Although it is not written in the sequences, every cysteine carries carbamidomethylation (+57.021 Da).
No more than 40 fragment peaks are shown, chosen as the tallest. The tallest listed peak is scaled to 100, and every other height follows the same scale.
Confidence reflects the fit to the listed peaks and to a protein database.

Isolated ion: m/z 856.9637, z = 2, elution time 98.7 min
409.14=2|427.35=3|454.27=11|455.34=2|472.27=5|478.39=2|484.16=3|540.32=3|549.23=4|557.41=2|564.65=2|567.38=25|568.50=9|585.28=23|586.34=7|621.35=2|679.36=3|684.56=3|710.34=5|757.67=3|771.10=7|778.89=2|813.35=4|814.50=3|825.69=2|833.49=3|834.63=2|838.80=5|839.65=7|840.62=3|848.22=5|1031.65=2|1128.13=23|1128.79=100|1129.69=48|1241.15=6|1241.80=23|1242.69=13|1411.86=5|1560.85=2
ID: TAEGLLPFAEAEAFLK[Label:13C(6)]
Assignment confidence: 0.99
PTMs: a heavy SILAC label on K16 | Formula: C74[13C]6H123N17O24 | Error: +0.0 ppm | Matched intensity: 77% | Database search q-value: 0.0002 | Protein's organism: Mus musculus | Precursor neutral mass: 1711.913 Da | Residues whose order the peaks leave open: T1-A2, G4-L5, F8-A9, A11-E12, A13-L15
Peaks accounted for:
409.14=2 = ?|427.35=3 = ?|454.27=11 = b5-H2O|455.34=2 = b5-H2O isotope|472.27=5 = b5|478.39=2 = ?|484.16=3 = y4|540.32=3 = ?|549.23=4 = ?|557.41=2 = a6|564.65=2 = ?|567.38=25 = b6-H2O|568.50=9 = b6-H2O isotope|585.28=23 = b6|586.34=7 = b6 isotope|621.35=2 = y11++|679.36=3 = ?|684.56=3 = y6|710.34=5 = ?|757.67=3 = ?|771.10=7 = y14++|778.89=2 = ?|813.35=4 = y7|814.50=3 = ?|825.69=2 = ?|833.49=3 = ?|834.63=2 = ?|838.80=5 = ?|839.65=7 = ?|840.62=3 = ?|848.22=5 = ?|1031.65=2 = y9|1128.13=23 = ?|1128.79=100 = y10|1129.69=48 = y10 isotope|1241.15=6 = ?|1241.80=23 = y11|1242.69=13 = y11 isotope|1411.86=5 = y13|1560.85=2 = b15

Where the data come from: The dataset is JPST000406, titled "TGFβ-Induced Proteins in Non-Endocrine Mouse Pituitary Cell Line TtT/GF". Biological source: Mus musculus. The sample: strain: TtT/GF; material: cultured cells; silac mix: vehicle (light) and SB431542 TGFβ receptor I inhibitor (heavy); fraction: fraction 3. The sample was digested using trypsin. The experiment used LTQ Orbitrap as its mass spectrometer. The fragment scans are low resolution (about ±0.5 m/z).